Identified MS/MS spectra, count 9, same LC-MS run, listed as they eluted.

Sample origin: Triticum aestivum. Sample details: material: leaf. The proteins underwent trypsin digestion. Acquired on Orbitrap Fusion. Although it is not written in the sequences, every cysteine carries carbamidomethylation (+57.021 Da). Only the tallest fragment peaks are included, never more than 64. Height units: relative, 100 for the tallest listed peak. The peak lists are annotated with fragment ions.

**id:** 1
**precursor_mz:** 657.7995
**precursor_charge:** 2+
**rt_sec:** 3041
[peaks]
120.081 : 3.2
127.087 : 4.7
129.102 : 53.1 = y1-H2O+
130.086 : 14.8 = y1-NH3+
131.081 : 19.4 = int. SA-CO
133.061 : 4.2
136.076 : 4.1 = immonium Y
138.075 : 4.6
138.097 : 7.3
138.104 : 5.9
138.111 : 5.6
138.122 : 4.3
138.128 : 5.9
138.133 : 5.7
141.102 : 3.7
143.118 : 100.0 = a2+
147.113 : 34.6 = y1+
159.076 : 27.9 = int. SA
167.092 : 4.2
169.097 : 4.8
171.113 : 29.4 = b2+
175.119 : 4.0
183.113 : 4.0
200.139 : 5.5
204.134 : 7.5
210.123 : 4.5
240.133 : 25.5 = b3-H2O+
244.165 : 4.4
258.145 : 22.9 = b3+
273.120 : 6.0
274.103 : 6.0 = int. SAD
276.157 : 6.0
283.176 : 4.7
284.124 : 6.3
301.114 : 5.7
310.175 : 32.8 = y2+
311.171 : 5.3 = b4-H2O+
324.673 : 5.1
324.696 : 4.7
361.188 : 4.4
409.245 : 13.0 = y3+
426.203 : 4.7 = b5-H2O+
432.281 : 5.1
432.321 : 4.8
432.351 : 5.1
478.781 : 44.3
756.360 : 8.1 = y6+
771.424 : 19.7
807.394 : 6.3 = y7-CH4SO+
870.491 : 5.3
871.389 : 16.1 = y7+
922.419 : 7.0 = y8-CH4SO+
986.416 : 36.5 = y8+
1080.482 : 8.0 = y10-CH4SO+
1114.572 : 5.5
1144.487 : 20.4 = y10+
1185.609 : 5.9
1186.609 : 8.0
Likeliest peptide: GISADDM(ox)EAVYK [0.99]

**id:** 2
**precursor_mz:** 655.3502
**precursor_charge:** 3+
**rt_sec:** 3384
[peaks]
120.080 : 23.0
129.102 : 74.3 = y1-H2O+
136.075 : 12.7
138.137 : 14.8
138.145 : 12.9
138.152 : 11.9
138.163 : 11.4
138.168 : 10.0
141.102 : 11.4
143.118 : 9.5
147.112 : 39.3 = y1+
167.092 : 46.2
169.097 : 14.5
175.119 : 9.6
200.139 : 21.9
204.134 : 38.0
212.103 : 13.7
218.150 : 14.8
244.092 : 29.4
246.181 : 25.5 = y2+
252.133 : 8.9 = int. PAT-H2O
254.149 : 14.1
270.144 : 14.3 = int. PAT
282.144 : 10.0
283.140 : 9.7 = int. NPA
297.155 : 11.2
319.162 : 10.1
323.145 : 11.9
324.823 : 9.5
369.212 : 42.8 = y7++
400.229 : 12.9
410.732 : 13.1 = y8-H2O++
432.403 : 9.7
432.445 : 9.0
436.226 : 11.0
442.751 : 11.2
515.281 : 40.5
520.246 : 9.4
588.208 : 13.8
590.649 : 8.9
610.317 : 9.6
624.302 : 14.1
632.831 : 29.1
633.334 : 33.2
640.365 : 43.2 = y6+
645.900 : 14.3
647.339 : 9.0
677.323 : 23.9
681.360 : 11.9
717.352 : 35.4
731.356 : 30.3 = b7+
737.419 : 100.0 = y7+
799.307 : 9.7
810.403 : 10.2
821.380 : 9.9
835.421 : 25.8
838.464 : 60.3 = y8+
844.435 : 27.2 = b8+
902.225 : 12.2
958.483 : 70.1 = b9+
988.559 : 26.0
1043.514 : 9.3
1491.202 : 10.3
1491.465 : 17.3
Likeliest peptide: KVEADSTINPATPPPAEVK [0.90]

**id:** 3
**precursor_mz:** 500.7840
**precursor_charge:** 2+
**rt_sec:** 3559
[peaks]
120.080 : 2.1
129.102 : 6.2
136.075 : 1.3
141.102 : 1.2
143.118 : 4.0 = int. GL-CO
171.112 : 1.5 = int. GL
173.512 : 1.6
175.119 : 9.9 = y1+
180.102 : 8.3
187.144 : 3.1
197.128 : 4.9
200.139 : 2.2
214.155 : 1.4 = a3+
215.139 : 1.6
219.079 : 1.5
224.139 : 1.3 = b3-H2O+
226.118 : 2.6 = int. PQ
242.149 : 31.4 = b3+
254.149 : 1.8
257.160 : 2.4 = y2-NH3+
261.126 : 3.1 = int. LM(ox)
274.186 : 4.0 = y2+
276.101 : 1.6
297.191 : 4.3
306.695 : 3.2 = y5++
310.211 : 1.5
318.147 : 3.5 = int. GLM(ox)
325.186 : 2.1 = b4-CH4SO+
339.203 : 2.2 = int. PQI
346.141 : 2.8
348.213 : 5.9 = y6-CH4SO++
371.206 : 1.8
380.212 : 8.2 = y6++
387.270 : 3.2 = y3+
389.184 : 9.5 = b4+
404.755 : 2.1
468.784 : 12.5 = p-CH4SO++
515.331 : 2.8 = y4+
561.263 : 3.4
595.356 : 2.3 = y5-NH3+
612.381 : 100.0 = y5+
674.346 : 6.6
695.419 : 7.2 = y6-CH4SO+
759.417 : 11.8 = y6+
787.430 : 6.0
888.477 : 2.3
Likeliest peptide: AGLM(ox)PQIVR [0.99]

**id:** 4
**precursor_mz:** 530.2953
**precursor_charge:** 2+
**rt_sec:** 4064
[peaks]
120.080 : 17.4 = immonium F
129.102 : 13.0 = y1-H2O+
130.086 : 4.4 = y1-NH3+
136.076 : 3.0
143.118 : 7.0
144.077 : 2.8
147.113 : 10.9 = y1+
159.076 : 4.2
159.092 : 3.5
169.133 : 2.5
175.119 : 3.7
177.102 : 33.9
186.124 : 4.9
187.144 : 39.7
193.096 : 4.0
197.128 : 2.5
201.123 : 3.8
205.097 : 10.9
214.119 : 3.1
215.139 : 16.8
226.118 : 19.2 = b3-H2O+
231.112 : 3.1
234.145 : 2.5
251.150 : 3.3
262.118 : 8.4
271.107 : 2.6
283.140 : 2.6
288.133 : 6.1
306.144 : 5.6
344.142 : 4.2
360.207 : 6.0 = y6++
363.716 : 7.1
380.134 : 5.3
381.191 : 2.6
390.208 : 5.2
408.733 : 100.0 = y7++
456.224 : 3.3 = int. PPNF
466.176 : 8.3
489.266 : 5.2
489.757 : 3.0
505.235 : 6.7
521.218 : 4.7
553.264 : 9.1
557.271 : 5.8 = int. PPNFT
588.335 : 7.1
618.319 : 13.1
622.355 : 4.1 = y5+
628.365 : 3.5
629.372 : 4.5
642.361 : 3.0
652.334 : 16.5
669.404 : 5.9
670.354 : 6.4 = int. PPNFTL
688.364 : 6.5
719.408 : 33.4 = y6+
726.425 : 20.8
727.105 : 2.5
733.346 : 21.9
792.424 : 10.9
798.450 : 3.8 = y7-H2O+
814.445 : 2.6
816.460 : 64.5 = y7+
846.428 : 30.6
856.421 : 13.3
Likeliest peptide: GSVPPNFTLK [0.90]
Further peaks fit a co-eluting peptide: GFGFVTM(ox)ASK, 2+, precursor 530.76. Ions: 205.097 = b2+, 234.145 = y2+, 262.118 = b3+, 553.264 = y5+, 652.334 = y6+, 856.421 = y8+

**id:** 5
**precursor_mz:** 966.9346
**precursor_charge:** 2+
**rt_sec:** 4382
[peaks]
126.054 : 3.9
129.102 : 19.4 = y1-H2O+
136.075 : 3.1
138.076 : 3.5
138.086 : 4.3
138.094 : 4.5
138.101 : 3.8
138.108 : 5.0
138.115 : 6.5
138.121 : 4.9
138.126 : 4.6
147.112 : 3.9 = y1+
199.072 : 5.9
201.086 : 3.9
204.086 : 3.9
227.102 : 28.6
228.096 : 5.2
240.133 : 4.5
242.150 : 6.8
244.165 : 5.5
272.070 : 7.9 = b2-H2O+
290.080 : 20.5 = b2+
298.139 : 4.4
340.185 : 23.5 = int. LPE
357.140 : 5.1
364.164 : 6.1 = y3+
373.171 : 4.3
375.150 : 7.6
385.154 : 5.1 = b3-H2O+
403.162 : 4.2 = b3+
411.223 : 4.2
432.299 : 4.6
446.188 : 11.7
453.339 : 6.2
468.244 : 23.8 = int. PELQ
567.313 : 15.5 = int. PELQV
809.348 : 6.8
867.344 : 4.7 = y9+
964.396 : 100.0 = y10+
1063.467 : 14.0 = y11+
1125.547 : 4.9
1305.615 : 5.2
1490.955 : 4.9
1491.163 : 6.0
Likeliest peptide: ECLPELQVPGGCASACGK [0.90]

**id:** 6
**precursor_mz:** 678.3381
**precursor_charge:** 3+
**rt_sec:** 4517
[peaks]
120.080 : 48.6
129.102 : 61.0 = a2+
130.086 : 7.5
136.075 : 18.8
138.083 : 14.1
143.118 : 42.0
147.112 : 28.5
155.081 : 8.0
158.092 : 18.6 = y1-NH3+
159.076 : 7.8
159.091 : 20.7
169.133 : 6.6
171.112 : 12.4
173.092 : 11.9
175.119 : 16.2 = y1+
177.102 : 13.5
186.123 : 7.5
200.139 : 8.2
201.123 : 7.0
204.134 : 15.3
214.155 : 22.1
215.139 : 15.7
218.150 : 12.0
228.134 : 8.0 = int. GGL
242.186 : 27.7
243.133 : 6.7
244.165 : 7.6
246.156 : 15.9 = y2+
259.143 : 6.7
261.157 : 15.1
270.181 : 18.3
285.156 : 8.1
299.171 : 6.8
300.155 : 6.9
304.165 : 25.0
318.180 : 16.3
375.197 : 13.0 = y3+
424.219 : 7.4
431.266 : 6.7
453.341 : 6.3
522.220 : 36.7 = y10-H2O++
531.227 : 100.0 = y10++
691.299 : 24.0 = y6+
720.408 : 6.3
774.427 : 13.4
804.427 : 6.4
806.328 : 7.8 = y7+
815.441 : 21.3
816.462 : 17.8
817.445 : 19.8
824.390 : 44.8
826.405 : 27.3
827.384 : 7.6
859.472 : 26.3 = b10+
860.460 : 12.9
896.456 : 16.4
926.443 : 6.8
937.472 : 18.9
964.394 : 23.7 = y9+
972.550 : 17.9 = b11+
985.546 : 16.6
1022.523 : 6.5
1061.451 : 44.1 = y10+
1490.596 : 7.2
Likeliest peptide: VGPPPPLSGGLPGTDNSDEAR [0.90]

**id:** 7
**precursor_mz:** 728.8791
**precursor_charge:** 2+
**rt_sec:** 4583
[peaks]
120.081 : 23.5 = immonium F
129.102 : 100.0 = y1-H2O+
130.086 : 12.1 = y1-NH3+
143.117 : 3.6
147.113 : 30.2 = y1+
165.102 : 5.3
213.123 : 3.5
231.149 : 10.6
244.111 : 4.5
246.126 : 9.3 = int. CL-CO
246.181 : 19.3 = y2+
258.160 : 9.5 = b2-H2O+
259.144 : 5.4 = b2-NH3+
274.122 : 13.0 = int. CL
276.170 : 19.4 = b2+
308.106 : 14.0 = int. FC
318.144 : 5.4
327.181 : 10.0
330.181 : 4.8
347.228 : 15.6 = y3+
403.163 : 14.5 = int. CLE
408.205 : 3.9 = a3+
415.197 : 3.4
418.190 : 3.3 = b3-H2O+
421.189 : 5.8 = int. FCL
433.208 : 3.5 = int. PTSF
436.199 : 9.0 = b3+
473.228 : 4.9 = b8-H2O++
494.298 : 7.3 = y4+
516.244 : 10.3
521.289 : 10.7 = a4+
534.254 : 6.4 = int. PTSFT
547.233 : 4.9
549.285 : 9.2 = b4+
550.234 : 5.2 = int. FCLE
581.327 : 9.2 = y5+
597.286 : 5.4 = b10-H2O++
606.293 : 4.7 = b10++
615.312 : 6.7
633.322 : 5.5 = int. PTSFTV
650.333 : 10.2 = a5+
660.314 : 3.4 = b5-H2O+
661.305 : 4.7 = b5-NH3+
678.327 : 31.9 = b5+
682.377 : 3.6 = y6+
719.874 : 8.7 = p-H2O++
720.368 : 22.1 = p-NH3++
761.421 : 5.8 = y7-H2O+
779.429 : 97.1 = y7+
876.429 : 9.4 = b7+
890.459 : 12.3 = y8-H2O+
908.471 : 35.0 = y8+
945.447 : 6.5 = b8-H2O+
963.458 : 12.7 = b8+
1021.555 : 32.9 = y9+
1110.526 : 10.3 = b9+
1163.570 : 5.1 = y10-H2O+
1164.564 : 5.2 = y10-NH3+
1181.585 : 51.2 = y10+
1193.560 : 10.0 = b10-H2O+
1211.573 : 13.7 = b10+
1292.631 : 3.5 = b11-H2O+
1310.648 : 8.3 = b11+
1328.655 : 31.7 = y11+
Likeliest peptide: KFCLEPTSFTVK [0.99]

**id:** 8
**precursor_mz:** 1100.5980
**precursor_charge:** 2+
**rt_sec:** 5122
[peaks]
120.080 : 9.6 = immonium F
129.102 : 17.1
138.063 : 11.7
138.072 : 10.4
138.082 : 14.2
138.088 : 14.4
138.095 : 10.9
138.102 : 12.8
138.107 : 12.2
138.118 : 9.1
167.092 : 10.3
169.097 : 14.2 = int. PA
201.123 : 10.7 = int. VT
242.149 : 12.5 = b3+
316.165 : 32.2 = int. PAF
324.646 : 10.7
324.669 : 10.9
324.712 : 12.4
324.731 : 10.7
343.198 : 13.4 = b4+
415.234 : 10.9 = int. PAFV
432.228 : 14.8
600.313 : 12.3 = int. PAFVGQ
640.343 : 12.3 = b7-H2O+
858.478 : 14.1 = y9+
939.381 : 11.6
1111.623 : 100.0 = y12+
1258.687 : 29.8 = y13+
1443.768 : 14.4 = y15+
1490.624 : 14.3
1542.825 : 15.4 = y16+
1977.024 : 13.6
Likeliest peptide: AAVTPAFVGQFPGVNGLGISAAR [0.90]

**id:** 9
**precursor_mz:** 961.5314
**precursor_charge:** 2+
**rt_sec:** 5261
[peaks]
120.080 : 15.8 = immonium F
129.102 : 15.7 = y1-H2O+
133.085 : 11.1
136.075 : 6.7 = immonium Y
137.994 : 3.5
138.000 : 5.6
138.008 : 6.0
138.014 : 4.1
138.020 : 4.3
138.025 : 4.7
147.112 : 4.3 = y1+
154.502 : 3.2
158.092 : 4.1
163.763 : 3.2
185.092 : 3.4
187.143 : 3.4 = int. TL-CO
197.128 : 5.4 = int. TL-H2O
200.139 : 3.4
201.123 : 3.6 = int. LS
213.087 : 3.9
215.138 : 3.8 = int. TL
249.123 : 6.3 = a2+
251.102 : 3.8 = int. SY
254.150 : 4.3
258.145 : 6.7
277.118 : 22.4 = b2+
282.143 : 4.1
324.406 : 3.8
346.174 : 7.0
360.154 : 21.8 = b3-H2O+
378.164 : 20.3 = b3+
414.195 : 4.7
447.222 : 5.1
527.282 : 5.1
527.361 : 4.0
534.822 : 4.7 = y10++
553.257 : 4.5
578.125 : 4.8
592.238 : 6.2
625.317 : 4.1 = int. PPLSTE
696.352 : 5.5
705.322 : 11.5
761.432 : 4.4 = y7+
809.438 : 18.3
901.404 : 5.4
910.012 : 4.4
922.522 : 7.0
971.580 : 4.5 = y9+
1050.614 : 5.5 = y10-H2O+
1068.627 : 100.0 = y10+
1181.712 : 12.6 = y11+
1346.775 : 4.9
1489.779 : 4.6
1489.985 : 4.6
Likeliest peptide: FETLSYLPPLSTEALLK [0.90]